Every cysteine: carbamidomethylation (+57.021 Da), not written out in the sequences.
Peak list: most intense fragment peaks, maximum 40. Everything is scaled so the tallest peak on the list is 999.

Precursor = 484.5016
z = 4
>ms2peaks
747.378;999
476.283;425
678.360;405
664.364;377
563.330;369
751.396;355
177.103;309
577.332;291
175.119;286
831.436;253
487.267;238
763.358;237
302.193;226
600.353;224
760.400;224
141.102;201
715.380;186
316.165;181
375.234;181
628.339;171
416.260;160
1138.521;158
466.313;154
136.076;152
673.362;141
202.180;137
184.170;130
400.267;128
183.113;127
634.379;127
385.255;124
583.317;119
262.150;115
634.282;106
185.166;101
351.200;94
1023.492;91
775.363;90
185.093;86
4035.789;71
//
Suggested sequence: VTDKDLDAFVASGTDKPR
How sure: 0.90
PTMs: none | Molecular formula: C83H135N23O30 | Mass error: +1.4 ppm | Explained intensity: 14% | Bonds covered: 5 of 17 | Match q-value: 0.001 | Neutral mass: 1933.977 Da
Ion assignments:
* 175.119 = y1
* 183.113 = b2-18
* 400.267 = y3
* 673.362 = y6
* 760.400 = y7
* 831.436 = y8

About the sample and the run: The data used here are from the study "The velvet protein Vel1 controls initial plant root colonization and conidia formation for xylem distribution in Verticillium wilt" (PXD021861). The biological material was derived from Verticillium dahliae JR2. Experimental condition: strain: JR2; material: mycelium; medium: potato dextrose medium; time: 72 h growth; extract: GFP-Trap affinity pull-down. The peptides come from proteins digested with trypsin. Acquired on Q Exactive HF. Fragments with a clear isotope pattern were recalculated as singly charged ions.